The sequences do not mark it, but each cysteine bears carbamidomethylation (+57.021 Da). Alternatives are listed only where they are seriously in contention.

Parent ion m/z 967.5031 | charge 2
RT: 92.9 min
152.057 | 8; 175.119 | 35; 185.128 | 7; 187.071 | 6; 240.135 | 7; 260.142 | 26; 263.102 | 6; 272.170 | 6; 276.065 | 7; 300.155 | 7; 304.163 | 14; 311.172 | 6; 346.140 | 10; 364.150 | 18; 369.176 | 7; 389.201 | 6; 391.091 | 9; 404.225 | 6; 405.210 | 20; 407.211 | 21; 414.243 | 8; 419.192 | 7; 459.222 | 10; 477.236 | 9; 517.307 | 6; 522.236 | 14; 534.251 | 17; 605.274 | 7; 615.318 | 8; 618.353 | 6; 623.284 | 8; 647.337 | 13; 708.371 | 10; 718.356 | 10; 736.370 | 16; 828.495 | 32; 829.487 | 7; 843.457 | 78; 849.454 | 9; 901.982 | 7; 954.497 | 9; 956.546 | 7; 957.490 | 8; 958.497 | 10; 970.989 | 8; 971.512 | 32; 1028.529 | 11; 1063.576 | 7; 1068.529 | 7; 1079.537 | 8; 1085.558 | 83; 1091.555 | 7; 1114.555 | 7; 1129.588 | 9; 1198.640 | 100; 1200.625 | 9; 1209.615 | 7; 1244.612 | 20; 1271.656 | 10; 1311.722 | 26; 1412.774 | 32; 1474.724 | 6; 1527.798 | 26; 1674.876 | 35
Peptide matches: {"MKFDTIINQPVIETER": 0.99}
Theoretical neutral mass: 1932.9979 Da | Share of listed intensity explained: 69% | Backbone bonds with an ion: 14 of 15 | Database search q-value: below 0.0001 | Source protein: Acetyltransferase, GNAT family (SPO1987, Q5LRY3) | Residues: 1-16 | Order not fixed by the main ion series: P10-V11
Fragment assignments:
152.057 | 8 (none); 175.119 | 35 (y1); 185.128 | 7 (none); 187.071 | 6 (none); 240.135 | 7 (none); 260.142 | 26 (b2); 263.102 | 6 (internal FD); 272.170 | 6 (none); 276.065 | 7 (none); 300.155 | 7 (none); 304.163 | 14 (y2); 311.172 | 6 (none); 346.140 | 10 (none); 364.150 | 18 (none); 369.176 | 7 (none); 389.201 | 6 (b3-H2O); 391.091 | 9 (none); 404.225 | 6 (none); 405.210 | 20 (y3); 407.211 | 21 (b3); 414.243 | 8 (none); 419.192 | 7 (none); 459.222 | 10 (none); 477.236 | 9 (internal FDTI); 517.307 | 6 (none); 522.236 | 14 (b4); 534.251 | 17 (y4); 605.274 | 7 (b5-H2O); 615.318 | 8 (none); 618.353 | 6 (none); 623.284 | 8 (b5); 647.337 | 13 (y5); 708.371 | 10 (a6); 718.356 | 10 (b6-H2O); 736.370 | 16 (b6); 828.495 | 32 (none); 829.487 | 7 (none); 843.457 | 78 (y7); 849.454 | 9 (b7); 901.982 | 7 (y15^2); 954.497 | 9 (y8-NH3); 956.546 | 7 (none); 957.490 | 8 (none); 958.497 | 10 (precursor-H2O^2); 970.989 | 8 (none); 971.512 | 32 (y8); 1028.529 | 11 (none); 1063.576 | 7 (none); 1068.529 | 7 (y9-NH3); 1079.537 | 8 (none); 1085.558 | 83 (y9); 1091.555 | 7 (b9); 1114.555 | 7 (none); 1129.588 | 9 (none); 1198.640 | 100 (y10); 1200.625 | 9 (none); 1209.615 | 7 (none); 1244.612 | 20 (none); 1271.656 | 10 (none); 1311.722 | 26 (y11); 1412.774 | 32 (y12); 1474.724 | 6 (none); 1527.798 | 26 (y13); 1674.876 | 35 (y14)
Another precursor seems to contribute: YEAPAAEVAQADATGDAGEEQPLTLSAAR/3 at m/z 968.13, with 364.150 = b3; 404.225 = y4; 517.307 = y5; 618.353 = y6; 828.495 = y8; 956.546 = y9; 1271.656 = y12

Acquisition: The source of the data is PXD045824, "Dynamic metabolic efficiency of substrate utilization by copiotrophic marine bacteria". Organisms in this study: Alteromonas macleodii and Ruegeria pomeroyi DSS-3. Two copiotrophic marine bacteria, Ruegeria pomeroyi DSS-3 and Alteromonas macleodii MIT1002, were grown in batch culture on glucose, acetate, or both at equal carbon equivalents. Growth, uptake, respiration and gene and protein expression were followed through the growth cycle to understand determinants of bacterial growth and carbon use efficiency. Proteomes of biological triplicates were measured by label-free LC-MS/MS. Experimental condition: strain: DSS-3; material: cells; medium: glucose + acetate. The protease here was trypsin. Spectra from Orbitrap Fusion.